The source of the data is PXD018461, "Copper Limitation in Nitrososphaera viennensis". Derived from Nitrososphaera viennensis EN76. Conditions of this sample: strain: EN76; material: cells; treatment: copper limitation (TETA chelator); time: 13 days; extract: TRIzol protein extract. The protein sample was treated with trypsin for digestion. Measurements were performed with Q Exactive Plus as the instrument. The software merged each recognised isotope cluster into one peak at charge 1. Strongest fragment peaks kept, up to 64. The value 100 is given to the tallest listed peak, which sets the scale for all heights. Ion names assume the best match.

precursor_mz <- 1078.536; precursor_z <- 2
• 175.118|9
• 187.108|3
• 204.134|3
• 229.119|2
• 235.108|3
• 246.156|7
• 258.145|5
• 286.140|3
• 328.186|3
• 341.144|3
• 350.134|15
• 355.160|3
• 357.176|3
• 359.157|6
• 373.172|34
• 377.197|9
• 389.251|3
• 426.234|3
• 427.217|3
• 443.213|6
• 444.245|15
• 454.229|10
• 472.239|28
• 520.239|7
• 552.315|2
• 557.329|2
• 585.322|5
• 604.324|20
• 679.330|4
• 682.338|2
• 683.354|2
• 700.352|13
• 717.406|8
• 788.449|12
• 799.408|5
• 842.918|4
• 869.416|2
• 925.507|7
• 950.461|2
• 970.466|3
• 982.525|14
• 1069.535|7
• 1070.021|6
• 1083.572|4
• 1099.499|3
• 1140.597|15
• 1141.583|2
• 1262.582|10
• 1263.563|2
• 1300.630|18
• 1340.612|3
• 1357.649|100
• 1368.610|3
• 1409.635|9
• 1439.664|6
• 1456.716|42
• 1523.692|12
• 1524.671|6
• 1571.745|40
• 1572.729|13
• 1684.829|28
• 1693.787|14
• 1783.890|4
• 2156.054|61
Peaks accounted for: y1 (175.118), ID internal (229.119), y2 (246.156), b3 (258.145), GID internal (286.140), IDV internal (328.186), b4-H2O (355.160), b4 (373.172), y3 (377.197), DVLD internal (443.213), a5 (444.245), b5-H2O (454.229), b5 (472.239), a6 (557.329), b6 (585.322), y5 (604.324), y13²⁺ (679.330), b7-H2O (682.338), b7 (700.352), y6 (717.406), y7 (788.449), y16²⁺ (842.918), y8 (925.507), y9 (982.525), p-H2O²⁺ (1069.535), p-NH3²⁺ (1070.021), y10 (1083.572), y11 (1140.597), y12 (1300.630), y13-NH3 (1340.612), y13 (1357.649), b14 (1368.610), b15 (1439.664), y14 (1456.716), y15 (1571.745), y16 (1684.829), y17 (1783.890), p (2156.054)
Interpretation: SGIDVLDVGC(+57.02)GTGHAINLMAR, probability 99%
Formula: C89H150N28O30S2; Calculated mass: 2155.0514 Da; Backbone bonds with an ion: 17 of 20; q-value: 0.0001; Protein: Methyltransferase type 11 (NVIE_003180, A0A060HFZ6); Protein positions: 168-188; Neutral mass: 2155.057 Da; Order not fixed by the main ion series: S1-I3, N17-L18